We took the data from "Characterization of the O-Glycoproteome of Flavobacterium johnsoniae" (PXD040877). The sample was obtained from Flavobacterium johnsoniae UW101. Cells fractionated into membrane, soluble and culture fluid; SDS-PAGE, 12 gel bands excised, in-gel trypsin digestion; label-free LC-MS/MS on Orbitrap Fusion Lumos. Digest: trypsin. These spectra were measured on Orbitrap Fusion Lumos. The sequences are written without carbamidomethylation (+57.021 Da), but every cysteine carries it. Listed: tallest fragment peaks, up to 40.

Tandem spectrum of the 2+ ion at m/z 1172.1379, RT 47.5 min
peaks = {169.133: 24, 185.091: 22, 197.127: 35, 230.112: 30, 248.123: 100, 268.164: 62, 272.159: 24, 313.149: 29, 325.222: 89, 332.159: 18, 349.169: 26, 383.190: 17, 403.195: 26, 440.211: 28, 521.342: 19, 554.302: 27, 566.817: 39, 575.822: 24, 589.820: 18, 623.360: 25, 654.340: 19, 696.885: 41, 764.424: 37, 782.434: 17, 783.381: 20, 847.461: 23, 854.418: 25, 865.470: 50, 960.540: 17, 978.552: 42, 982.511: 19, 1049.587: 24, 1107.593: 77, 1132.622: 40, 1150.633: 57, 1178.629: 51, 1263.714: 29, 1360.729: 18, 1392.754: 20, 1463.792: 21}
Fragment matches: 248.123 y2+ | 349.169 y3+ | 1049.587 b10+ | 1150.633 b11+ | 575.822 b11++ | 1263.714 b12+ | 1392.754 b13+ | 696.885 b13++ | 1463.792 b14+ | 230.112 y2-H2O+ | 268.164 b3-H2O+ | 1132.622 b11-H2O+ | 566.817 b11-H2O++ | 623.360 b12-H2O++ | 169.133 int VP-CO | 197.127 int VP | 272.159 int ALS | 325.222 int PVK | 440.211 int PVNE | 521.342 int PVKPV | 654.340 int PVNETI
First choice: VSVPVKPVNETIEALSIAFTTQ
Conf.: 90%
Close rivals: none
Modified residues: none | Error: -5.2 ppm | Matched intensity: 58% | Bonds covered: 7 of 21 | Species: Flavobacterium johnsoniae | Order taken from the database: V1-E10, L15-F19, T21-Q22